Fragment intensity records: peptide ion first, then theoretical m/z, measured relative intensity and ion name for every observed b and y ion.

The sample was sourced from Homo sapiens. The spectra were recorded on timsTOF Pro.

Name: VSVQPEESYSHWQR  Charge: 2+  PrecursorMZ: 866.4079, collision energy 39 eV
489.257 60 y3
713.348 69 y5
769.373 38 b7
1092.486 46 y8
1243.559 51 b11
1318.581 100 y10
1446.640 20 y11

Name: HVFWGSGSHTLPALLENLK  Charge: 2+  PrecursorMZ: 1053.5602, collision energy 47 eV
616.366 94 y5
714.336 45 b6
729.451 92 y6
897.540 100 y8
1010.624 83 y9
1209.580 20 b11

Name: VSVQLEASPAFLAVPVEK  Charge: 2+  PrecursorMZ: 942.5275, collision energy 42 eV
276.155 46 y2
286.176 52 b3
375.224 36 y3
414.235 86 b4
472.277 98 y4
527.319 42 b5
571.345 50 y5
642.382 31 y6
656.361 61 b6
727.398 100 b7
755.466 83 y7
814.430 36 b8
902.535 37 y8
973.572 24 y9
982.520 15 b10
1070.625 89 y10
1129.589 26 b11
1157.656 80 y11
1228.694 38 y12
1242.673 12 b12
1313.710 26 b13
1357.736 35 y13
1412.778 66 b14
1470.820 28 y14

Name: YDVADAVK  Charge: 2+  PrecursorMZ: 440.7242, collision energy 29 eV
246.181 57 y2
279.098 25 b2
432.245 11 y4
503.282 28 y5
602.351 100 y6
717.378 67 y7